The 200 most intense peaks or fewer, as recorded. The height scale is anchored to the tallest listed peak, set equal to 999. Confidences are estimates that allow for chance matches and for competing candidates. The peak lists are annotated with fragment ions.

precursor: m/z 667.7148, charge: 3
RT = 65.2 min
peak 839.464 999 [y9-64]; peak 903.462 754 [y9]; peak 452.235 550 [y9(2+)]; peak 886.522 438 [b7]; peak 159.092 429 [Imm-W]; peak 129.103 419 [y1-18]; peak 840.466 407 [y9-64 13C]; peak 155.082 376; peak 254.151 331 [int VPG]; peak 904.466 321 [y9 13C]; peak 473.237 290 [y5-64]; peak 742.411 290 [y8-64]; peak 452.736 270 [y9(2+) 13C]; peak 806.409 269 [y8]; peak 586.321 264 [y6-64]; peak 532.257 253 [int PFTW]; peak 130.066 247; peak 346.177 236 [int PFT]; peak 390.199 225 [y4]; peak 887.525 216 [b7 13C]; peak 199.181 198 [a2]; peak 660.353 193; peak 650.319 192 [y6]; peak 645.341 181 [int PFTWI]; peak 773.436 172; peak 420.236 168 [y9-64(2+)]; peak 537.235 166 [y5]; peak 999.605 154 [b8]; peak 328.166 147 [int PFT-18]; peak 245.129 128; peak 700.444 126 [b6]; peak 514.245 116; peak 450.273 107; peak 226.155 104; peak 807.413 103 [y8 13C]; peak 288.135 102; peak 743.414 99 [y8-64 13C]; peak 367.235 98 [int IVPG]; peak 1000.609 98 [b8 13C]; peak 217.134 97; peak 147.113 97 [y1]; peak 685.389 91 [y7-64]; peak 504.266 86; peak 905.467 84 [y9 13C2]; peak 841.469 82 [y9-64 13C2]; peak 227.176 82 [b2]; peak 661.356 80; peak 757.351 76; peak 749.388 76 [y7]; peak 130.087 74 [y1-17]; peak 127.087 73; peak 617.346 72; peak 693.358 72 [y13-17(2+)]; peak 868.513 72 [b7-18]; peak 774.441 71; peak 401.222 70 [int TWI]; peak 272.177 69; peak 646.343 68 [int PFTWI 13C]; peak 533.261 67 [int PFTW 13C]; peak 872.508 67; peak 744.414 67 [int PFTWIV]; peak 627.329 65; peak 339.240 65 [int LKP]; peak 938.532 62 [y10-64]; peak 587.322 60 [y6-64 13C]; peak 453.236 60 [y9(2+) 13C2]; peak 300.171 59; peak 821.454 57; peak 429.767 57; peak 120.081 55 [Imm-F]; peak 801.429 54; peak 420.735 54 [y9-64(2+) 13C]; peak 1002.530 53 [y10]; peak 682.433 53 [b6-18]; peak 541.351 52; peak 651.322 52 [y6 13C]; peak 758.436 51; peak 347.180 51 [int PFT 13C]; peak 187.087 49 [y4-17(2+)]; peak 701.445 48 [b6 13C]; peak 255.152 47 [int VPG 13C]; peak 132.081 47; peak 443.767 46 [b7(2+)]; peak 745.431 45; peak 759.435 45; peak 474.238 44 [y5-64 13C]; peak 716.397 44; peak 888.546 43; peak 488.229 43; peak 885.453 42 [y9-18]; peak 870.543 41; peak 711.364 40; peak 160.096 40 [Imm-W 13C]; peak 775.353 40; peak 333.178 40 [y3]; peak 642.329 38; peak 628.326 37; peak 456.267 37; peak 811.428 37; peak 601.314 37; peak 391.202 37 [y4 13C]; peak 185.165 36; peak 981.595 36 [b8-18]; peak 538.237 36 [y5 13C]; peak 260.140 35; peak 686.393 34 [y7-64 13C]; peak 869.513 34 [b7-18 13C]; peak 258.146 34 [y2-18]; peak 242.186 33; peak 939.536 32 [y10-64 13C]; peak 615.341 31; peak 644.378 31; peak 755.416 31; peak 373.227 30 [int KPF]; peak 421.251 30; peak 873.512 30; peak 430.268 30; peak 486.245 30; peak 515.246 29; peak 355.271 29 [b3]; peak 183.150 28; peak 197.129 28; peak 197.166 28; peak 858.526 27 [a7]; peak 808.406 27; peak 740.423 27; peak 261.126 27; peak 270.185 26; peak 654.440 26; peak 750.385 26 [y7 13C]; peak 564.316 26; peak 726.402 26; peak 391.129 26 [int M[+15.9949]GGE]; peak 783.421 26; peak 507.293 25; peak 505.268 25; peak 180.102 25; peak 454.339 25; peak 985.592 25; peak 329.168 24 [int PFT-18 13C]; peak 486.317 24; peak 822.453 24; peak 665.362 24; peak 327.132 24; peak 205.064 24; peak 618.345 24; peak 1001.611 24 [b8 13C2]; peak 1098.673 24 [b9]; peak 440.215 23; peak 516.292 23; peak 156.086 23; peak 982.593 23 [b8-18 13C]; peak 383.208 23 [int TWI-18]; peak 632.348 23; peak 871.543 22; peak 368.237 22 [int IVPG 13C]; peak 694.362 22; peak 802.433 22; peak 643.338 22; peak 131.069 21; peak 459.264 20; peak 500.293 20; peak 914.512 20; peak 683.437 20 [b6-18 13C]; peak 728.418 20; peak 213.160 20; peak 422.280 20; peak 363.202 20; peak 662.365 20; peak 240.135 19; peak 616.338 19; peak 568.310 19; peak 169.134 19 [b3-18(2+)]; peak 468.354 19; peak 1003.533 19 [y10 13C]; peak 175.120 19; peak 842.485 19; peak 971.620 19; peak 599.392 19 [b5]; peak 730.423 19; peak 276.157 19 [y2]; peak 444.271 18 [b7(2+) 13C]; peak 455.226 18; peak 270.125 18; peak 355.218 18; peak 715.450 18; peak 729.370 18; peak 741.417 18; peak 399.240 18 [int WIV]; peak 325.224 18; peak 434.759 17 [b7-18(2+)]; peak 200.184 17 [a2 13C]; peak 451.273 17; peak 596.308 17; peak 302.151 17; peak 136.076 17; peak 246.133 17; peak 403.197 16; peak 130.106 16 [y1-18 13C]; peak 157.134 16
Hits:
1) LLKPFTWIVPGVLM[+15.9949]GGEK	high
PTMs: oxidation on M14
Bonds covered: 15 of 17
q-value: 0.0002
Residues whose order the peaks leave open: P4-F5

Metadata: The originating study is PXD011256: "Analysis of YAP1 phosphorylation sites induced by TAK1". Material from Homo sapiens was analysed. Sample conditions: strain: HEK293T; material: cells; genotype: Flag-YAP with HA-TAK1 overexpression; extract: anti-Flag immunoprecipitate (YAP). The protease used was trypsin. Fragmentation: HCD; instrument: LTQ Orbitrap Elite.